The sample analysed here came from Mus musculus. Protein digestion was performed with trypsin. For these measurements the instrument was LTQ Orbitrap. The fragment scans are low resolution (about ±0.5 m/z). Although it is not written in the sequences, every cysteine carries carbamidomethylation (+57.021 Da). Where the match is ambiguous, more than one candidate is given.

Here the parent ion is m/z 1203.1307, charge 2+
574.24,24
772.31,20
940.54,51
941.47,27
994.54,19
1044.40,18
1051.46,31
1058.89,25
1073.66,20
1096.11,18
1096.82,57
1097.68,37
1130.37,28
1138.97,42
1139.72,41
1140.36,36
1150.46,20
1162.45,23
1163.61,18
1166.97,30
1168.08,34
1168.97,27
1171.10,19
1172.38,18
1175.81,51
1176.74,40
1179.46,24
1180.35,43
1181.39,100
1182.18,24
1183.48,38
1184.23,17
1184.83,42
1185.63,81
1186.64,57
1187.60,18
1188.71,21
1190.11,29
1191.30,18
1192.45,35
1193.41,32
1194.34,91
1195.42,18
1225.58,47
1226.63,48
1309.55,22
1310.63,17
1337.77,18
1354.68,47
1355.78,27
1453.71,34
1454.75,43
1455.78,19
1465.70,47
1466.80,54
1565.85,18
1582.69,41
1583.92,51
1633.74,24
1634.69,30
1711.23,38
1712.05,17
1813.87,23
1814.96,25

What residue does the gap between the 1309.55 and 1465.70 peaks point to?
The spacing of 156.15 matches arginine (R), whose residue mass is 156.10.

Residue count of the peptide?
The peptide is 21 residues long.

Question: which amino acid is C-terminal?
Lysine, written K.

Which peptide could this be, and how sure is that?
IFSAYIKEVEERPAPTPWGSK (firm, 99%)

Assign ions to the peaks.
574.24 = y5, 772.31 = y7, 940.54 = y9, 941.47 = y9 M+1, 1051.46 = b9, 1096.82 = y10, 1097.68 = y10 M+1, 1162.45 = b10-H2O, 1194.34 = precursor-H2O++, 1225.58 = y11, 1309.55 = b11, 1310.63 = b11 M+1, 1354.68 = y12, 1355.78 = y12 M+1, 1453.71 = y13, 1465.70 = b12, 1582.69 = y14, 1633.74 = b14, 1634.69 = b14 M+1, 1813.87 = b16-H2O

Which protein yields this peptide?
Actin-related protein 2/3 complex subunit 1B (Arpc1b, Q9WV32), residues 168 to 188; the same sequence is also encoded elsewhere (other genes: 1).

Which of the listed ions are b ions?
b9, b11, b12 and b14.

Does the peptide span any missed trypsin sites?
1; cleavage was missed after K7.